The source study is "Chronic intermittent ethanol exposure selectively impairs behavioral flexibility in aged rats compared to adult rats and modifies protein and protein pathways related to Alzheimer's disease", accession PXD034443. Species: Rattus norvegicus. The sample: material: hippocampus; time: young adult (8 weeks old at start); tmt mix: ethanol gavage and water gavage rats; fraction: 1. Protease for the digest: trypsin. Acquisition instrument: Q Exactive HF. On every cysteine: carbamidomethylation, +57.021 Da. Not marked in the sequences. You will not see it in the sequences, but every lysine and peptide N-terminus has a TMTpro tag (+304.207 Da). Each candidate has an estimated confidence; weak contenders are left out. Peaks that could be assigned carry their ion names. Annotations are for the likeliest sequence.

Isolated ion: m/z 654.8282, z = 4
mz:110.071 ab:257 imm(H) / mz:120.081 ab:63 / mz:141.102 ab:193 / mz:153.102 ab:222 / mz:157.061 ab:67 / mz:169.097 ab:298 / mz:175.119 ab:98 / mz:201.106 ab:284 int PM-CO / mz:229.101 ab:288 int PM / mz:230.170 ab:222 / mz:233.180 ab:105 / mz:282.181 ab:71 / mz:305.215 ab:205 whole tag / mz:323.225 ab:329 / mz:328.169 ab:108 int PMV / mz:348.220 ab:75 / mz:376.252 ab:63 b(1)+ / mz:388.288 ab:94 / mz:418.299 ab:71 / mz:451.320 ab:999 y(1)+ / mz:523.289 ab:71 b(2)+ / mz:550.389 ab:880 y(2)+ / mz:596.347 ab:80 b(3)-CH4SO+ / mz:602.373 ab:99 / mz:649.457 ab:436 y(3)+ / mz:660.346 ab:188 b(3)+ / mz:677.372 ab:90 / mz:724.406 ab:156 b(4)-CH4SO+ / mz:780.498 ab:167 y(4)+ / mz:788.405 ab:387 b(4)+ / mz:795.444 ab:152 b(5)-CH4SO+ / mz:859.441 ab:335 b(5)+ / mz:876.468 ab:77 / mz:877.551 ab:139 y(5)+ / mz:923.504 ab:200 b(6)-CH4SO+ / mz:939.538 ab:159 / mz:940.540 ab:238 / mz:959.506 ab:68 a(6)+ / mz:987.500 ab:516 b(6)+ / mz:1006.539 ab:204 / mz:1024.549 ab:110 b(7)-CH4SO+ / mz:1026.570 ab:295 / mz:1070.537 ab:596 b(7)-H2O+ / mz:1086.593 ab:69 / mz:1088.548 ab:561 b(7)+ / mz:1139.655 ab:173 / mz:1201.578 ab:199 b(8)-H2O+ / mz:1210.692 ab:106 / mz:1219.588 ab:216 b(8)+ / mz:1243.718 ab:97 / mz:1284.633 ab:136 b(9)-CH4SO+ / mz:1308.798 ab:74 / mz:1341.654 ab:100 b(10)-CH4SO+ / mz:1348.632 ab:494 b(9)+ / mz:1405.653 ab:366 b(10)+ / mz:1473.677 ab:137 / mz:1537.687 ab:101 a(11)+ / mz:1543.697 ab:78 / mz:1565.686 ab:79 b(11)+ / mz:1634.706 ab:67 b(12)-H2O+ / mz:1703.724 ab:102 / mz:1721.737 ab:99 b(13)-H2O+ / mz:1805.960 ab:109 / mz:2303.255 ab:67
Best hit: AM(+15.99)HQAQTMEGCSSPMVVK [99%]
Chemical formula: C96[13C]14H184N26[15N]4O34S4 | Error: +0.4 ppm | Explained intensity: 69% | Neutral mass: 2615.284 Da